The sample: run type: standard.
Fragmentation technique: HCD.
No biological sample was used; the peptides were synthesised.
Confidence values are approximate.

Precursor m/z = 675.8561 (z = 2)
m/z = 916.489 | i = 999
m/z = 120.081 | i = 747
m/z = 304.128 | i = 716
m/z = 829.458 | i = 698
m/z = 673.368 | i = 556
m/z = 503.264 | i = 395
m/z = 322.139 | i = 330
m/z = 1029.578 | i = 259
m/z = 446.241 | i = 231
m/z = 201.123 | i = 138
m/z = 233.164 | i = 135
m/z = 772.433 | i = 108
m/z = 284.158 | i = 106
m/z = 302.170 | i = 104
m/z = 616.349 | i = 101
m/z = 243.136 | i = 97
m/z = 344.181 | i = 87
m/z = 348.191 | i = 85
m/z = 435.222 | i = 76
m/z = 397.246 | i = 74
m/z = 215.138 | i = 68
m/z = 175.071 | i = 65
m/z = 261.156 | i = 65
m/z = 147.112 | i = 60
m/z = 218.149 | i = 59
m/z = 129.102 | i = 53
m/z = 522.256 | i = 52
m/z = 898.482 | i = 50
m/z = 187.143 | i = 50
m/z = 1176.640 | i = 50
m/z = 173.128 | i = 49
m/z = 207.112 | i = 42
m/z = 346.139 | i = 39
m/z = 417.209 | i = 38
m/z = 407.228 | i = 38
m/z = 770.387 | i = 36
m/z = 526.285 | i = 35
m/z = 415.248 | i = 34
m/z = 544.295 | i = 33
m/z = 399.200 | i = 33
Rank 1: SSFLSGVGLGPMAK 0.99
PTMs: none | Monoisotopic mass: 1349.7013 Da | Mass error: -2.7 ppm | Explained intensity: 87% | Order taken from the database: P11-M12
Interpreted peaks: 120.081 is imm. F | 129.102 is y1-H2O | 147.112 is y1 | 175.071 is b2 | 201.123 is y2-NH3 | 218.149 is y2 | 233.164 is internal FL-CO | 261.156 is internal FL | 304.128 is b3-H2O | 322.139 is b3 | 348.191 is internal SFL | 407.228 is a4 | 417.209 is b4-H2O | 435.222 is b4 | 446.241 is y4 | 503.264 is y5 | 522.256 is b5 | 616.349 is y6 | 673.368 is y7 | 772.433 is y8 | 829.458 is y9 | 898.482 is y10-H2O | 916.489 is y10 | 1029.578 is y11 | 1176.640 is y12